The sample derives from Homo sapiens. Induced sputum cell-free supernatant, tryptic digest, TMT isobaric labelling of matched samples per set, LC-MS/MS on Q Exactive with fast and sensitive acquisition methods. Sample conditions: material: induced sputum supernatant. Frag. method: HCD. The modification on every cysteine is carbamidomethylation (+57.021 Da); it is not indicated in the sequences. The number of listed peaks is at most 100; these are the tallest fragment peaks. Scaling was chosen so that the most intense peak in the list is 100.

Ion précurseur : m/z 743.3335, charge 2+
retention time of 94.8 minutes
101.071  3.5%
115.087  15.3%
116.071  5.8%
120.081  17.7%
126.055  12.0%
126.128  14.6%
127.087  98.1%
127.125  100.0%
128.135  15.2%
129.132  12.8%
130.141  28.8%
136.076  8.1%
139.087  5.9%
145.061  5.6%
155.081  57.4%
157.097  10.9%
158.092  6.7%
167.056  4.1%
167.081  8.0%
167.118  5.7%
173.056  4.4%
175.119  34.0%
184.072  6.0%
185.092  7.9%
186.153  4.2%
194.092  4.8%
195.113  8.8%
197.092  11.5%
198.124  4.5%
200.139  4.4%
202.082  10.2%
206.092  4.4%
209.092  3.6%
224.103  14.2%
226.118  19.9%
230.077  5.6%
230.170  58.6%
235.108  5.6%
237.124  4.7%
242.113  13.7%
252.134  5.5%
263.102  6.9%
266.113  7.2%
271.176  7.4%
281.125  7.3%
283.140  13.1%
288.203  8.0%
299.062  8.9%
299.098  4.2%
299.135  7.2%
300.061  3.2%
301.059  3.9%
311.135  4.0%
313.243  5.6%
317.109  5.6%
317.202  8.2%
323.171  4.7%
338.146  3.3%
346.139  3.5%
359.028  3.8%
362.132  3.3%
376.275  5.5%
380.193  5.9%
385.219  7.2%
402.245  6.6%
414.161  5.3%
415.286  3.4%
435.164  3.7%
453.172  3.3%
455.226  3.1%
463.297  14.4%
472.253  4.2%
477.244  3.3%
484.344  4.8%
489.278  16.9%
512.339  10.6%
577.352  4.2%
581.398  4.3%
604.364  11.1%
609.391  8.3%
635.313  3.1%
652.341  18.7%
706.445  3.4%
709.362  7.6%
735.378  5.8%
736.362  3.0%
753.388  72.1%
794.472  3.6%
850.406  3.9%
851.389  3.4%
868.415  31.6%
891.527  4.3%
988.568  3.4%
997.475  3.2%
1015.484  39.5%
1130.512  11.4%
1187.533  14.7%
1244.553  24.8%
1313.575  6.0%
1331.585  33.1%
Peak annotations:
175.119  y1
288.203  y2
402.245  y3
489.278  y4
652.341  y5
753.388  y6
868.415  y7
1015.484  y8
1130.512  y9
1187.533  y10
1244.553  y11
1331.585  y12
155.081  b2
242.113  b3
299.135  b4
158.092  y1-17
271.176  y2-17
385.219  y3-17
472.253  y4-17
635.313  y5-17
735.378  y6-18
736.362  y6-17
850.406  y7-18
851.389  y7-17
997.475  y8-18
1313.575  y12-18
224.103  b3-18
281.125  b4-18
338.146  b5-18
453.172  b6-18
127.087  a2
145.061  internal-SG
157.097  internal-PS-28
167.081  internal-PS-18
173.056  internal-GD
184.072  internal-SN-18
185.092  internal-PS
202.082  internal-SN
230.077  internal-GGD
235.108  internal-DF-28
263.102  internal-DF
317.109  internal-SGGD
414.161  internal-PSGGD
120.081  immonium F
136.076  immonium Y
Suggested sequence: GPSGGDFDTYSNIR (0.99)
Modified residues: none
Formula: C63H92N18O24
Theoretical neutral mass: 1484.6532 Da
Precursor error: -0.5 ppm
Bonds covered: 12 of 13
Organism: Homo sapiens
Observed mass: 1484.652 Da